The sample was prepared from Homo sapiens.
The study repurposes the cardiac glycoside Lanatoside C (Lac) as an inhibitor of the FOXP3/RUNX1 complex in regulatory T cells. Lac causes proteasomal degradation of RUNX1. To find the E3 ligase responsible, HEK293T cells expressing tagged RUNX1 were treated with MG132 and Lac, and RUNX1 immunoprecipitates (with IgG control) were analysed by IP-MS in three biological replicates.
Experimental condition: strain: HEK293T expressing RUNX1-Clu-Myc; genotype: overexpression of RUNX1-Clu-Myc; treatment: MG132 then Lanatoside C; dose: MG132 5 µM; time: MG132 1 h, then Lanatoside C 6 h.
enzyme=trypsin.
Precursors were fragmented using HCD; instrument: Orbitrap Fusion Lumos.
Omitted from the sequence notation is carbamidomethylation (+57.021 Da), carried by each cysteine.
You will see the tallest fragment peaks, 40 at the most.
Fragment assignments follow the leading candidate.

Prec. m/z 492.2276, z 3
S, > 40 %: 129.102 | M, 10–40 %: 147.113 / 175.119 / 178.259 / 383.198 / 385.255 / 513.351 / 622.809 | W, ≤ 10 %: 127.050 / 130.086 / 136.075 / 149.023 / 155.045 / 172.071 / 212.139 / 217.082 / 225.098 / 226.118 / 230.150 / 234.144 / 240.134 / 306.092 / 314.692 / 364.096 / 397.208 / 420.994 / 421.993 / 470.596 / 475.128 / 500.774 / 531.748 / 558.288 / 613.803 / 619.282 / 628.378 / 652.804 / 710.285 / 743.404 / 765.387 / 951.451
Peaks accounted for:
| m/z | ion |
|---|---|
| 147.113 | y(1) +K |
| 234.144 | y(2) +S |
| 397.208 | y(3) +Y |
| 765.387 | y(6) +PRD |
| 383.198 | y(6)++ |
| 951.451 | y(8) +GE |
| 172.071 | b(2) +GN |
| 710.285 | b(7) |
| 129.102 | y(1)-H2O |
| 130.086 | y(1)-NH3 |
| 531.748 | y(9)-NH3++ |
| 155.045 | b(2)-NH3 |
| 136.075 | Y immonium |
Interpretation: GNSHQGEPRDYSK
Estimated probability: 99%
Alternative assignments: none
Calculated mass: 1473.6597 Da
Matched intensity: 46%
Cleavages seen: 6 of 12
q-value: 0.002
Protein match: Keratin, type I cytoskeletal 10 (KRT10, P13645)
Protein's organism: Homo sapiens
Observed mass: 1473.661 Da